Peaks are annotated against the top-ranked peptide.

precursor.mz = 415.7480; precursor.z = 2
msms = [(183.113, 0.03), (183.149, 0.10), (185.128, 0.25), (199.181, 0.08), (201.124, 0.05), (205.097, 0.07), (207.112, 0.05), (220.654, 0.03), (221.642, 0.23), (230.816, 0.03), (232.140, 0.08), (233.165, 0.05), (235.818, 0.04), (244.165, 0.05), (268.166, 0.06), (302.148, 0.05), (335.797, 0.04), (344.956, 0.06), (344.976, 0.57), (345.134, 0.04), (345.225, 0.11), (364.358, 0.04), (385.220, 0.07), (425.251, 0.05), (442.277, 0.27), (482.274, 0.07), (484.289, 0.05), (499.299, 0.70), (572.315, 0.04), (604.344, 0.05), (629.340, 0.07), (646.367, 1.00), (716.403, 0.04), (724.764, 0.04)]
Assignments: 232.140 (y(2)) | 345.225 (y(3)) | 442.277 (y(4)) | 221.642 (y(4)++) | 499.299 (y(5)) | 646.367 (y(6)) | 185.128 (b(2)) | 425.251 (y(4)-NH3) | 482.274 (y(5)-NH3) | 629.340 (y(6)-NH3) | 205.097 (int(FG)) | 268.166 (int(GPL)) | 302.148 (int(FGP))
Best match: ALFGPLGR
Conf.: high, 99%
Molecular formula: C39H63N11O9 | Monoisotopic mass: 829.4810 Da | Precursor mass error: +0.5 ppm | Bond coverage: 5 of 7 | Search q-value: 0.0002 | Source protein: Lysophospholipase L2, putative (CT2271, Q8KA96) | Species: Chlorobaculum tepidum | Order taken from the database: A1-L2, G7-R8

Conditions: Derived from Chlorobaculum tepidum TLS. Proteins were subjected to digestion with trypsin. Fragmented using HCD.